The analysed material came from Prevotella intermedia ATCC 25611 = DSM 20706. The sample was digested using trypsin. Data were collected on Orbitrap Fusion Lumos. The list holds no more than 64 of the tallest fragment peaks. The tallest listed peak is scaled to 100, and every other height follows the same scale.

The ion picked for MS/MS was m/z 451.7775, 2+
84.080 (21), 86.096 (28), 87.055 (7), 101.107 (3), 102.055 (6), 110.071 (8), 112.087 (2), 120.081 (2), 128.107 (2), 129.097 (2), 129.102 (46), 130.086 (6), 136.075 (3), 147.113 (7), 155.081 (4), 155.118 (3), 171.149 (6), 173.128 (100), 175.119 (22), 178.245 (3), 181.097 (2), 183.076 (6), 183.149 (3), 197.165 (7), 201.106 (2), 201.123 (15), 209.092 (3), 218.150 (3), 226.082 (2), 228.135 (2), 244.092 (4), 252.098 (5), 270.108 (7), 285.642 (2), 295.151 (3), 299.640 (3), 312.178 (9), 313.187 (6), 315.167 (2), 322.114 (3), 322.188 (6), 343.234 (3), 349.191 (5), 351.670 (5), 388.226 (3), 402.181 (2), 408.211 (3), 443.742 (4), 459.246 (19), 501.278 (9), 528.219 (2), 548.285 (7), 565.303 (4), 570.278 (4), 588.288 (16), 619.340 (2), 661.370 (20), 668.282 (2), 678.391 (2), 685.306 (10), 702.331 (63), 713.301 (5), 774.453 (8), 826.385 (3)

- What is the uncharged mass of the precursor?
  901.540 Da, which is the difference m/z − 1.00728 multiplied by 2.

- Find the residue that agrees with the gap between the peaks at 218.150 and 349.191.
  The residue mass of methionine (M) is 131.040, which matches the gap of 131.041.

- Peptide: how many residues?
  Residue count: 8.

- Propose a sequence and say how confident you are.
  KIIAQMAK - 99%

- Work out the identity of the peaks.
  84.080 [imm. K-NH3] | 86.096 [imm. L/I] | 101.107 [a_1] | 129.102 [y_1-H2O] | 130.086 [y_1-NH3] | 147.113 [y_1] | 201.123 [y_2-NH3] | 218.150 [y_2] | 349.191 [y_3] | 548.285 [y_5] | 661.370 [y_6] | 774.453 [y_7]
Probable co-eluting peptide: SLNEFHR, charge 2, m/z 451.73; its peaks: 175.119 [y_1] | 312.178 [y_2] | 315.167 [b_3] | 459.246 [y_3] | 588.288 [y_4] | 702.331 [y_5]